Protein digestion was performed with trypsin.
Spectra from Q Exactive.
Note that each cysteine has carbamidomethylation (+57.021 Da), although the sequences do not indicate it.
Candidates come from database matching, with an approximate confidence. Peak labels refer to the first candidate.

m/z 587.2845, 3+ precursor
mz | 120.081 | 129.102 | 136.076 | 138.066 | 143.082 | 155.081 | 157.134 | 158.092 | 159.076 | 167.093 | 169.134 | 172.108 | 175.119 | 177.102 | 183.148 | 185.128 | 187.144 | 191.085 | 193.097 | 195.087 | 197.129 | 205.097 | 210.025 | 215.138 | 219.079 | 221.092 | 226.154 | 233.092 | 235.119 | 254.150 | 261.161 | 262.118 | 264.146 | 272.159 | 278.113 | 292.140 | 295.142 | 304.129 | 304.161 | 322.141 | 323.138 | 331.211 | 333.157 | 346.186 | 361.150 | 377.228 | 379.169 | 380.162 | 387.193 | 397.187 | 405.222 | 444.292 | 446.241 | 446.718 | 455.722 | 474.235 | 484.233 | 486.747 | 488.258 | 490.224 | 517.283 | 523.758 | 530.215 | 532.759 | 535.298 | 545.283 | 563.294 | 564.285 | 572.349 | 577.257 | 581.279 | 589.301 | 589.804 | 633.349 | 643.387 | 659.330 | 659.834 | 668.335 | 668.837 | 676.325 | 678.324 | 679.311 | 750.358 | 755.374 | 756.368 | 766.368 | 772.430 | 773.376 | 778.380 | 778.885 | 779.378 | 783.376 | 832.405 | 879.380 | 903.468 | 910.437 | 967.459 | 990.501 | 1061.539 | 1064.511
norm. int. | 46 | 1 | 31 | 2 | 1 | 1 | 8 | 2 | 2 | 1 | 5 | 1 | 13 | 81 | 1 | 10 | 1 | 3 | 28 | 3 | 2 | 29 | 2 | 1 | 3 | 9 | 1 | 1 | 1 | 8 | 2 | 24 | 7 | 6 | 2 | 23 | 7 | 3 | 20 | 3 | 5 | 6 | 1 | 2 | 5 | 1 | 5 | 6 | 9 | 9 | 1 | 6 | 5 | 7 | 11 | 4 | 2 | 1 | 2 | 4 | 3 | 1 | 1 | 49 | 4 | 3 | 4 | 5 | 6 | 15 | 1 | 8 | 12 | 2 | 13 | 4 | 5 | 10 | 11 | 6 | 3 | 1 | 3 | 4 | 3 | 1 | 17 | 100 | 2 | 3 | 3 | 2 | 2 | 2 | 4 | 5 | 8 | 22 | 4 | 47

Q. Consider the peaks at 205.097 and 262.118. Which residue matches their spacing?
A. The residue matching the gap of 57.021 is glycine (G), residue mass 57.021.

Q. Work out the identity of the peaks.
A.
- y1, 175.119
- y2, 304.161
- y4, 490.224
- y5, 577.257
- y6, 676.325
- y7, 773.376
- y7++, 387.193
- y8, 910.437
- y8++, 455.722
- y9, 967.459
- y9++, 484.233
- y10, 1064.511
- y10++, 532.759
- y11++, 589.301
- y13++, 668.335
- y15++, 778.380
- b2, 205.097
- b3, 262.118
- y1-NH3, 158.092
- y7-H2O, 755.374
- y8-H2O++, 446.718
- y10-H2O++, 523.758
- y13-H2O++, 659.330
- b7-H2O, 678.324
- b9-H2O, 832.405
- a2, 177.102
- parent-H2O+++, 581.279
- PG internal, 155.081
- GT internal, 159.076
- GH-CO internal, 167.093
- PV-CO internal, 169.134
- TL-CO internal, 187.144
- GY-CO internal, 193.097
- GH internal, 195.087
- PV internal, 197.129
- TL internal, 215.138
- GY internal, 221.092
- HP internal, 235.119
- GTL-H2O internal, 254.150
- GTL internal, 272.159
- GYG internal, 278.113
- PGH internal, 292.140
- YGT-H2O internal, 304.129
- YGT internal, 322.141
- LPGH internal, 405.222
- PGHPV internal, 488.258
- F immonium, 120.081
- Y immonium, 136.076
- y11++ isotope, 589.804
- y13-H2O++ isotope, 659.834
- y13++ isotope, 668.837
- y7-H2O isotope, 756.368
- y15++ isotope, 778.885
- y15++ 2nd isotope, 779.378

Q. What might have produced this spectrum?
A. GFGYGTLPGHPVSGEER
Conf.: secure

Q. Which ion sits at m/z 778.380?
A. Identity of m/z 778.380: y15++ - the last 15 residues (GYGTLPGHPVSGEER), charge 2+.

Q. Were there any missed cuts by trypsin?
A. No, none.